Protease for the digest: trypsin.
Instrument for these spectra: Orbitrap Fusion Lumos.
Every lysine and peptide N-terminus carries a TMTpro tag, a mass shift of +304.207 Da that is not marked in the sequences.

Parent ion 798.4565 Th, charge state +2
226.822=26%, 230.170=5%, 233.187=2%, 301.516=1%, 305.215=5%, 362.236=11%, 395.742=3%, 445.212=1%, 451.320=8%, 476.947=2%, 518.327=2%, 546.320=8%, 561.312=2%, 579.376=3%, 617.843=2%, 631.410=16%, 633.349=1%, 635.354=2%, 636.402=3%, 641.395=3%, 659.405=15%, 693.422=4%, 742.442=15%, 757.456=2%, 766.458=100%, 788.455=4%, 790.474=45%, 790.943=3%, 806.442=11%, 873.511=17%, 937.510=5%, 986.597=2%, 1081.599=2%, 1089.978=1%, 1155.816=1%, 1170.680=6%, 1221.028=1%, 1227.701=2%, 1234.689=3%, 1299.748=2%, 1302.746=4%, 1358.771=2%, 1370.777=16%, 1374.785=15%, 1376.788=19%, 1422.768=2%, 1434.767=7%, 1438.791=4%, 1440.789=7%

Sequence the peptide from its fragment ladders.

With m/z 798.4565 and charge 2+, the precursor has a neutral mass of 1594.898 Da.

Start at 19.018 (water plus a proton) and follow the y series from the C-terminus:
y1 451.320: +432.302 = K(+304.21)
y2 579.376: +128.056 = Q
y3 636.402: +57.026 = G
y4 693.422: +57.020 = G
y5 790.474: +97.052 = P
y6 937.510: +147.036 = M(+15.99)
y ion 1234.689: +297.179 = an unassigned stretch
MH+ - last y ion: 361.22 = G with the terminal +304.21

The b ions, taken from the N-terminus, build up from a proton (1.007):
b1 362.236: +361.229 = G with the terminal +304.21
b3 546.320: +184.084 = perhaps P + S (order unknown)
b4 659.405: +113.085 = L/I
b5 806.442: +147.037 = M(+15.99)

Combined: G(184.084 Da)LM(ox)PGGQK. These steps give only the mass of each gap. L = Leu or Ile.

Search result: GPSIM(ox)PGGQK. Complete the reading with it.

184.084: PS, 184.085 by calculation
Whole peptide: calculated 1594.900 Da, measured 1594.898.

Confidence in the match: 99%
Matched peaks:
305.215  cleaved tag
362.236  b(1)
395.742  y(5)++
445.212  internal PSIM(ox)
451.320  y(1)
518.327  a(3)
546.320  b(3)
579.376  y(2)
617.843  y(9)++
631.410  a(4)
636.402  y(3)
641.395  b(4)-H2O
659.405  b(4)
693.422  y(4)
742.442  b(5)-CH4SO
766.458  precursor-CH4SO++
790.474  y(5)
806.442  b(5)
873.511  y(6)-CH4SO
937.510  y(6)
986.597  y(7)-CH4SO
1081.599  b(9)-CH4SO
1170.680  y(9)-CH4SO
1234.689  y(9)